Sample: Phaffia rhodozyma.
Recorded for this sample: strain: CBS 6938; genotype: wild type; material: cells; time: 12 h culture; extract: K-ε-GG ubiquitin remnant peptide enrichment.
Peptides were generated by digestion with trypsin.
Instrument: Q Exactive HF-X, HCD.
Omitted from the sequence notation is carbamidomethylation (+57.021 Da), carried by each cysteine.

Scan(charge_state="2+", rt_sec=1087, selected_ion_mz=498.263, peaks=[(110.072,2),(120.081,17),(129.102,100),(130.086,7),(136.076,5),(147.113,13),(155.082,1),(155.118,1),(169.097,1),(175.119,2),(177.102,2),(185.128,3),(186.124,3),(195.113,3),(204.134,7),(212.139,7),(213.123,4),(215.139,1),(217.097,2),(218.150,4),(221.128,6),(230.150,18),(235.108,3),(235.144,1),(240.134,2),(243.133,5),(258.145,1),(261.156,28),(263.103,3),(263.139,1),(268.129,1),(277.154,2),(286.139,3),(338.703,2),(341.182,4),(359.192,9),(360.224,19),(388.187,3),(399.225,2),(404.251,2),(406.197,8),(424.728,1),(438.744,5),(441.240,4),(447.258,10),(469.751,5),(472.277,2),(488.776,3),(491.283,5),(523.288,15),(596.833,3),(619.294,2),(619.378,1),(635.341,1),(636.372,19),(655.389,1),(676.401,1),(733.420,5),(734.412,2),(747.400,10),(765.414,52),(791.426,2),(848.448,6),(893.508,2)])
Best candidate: FDK[+114.0429]SSVAK
Estimated confidence: fairly confident
Close rivals: none close
PTMs: a diglycine remnant of ubiquitin on K3
Calculated mass: 994.5084 Da
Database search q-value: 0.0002
Protein match: Uncharacterized mRNA-associated protein RAP55 (A0A0F7SN46)
Position in protein: 426-433
Organism: Phaffia rhodozyma
What each peak is:
147.113  y1+
218.150  y2+
404.251  y4+
491.283  y5+
733.420  y6+
848.448  y7+
424.728  y7++
263.103  b2+
129.102  y1-H2O+
130.086  y1-NH3+
235.108  a2+
120.081  imm. F
Likely interfering peptide: TKELYVGGK (2+), giving y2+ 204.134, b2+ 230.150, y3+ 261.156, b3+ 359.192, y4+ 360.224, b4+ 472.277, y5+ 523.288, b5+ 635.341, y6+ 636.372, b6+ 734.412, y7+ 765.414, b7+ 791.426, y8+ 893.508